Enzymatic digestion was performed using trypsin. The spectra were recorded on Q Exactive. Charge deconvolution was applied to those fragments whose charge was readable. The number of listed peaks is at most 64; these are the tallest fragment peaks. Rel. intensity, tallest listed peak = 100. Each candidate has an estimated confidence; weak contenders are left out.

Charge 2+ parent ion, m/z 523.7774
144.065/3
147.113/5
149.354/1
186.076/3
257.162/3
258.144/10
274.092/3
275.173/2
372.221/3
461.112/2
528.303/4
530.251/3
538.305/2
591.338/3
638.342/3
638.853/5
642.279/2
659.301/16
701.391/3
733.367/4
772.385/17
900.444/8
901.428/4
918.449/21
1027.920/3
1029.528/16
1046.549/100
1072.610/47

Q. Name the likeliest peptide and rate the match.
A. KGQSEEIQK
Estimated confidence: strong

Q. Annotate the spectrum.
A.
147.113 y1
257.162 y2-18
258.144 y2-17
275.173 y2
530.251 b5
642.279 b6-17
659.301 b6
733.367 y6
772.385 b7
900.444 b8
901.428 y8-17
918.449 y8
1046.549 precursor

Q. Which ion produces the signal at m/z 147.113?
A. m/z 147.113 is labelled y1, which refers to the last residue (K), charge 1+.

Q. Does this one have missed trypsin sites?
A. 1, namely after K1.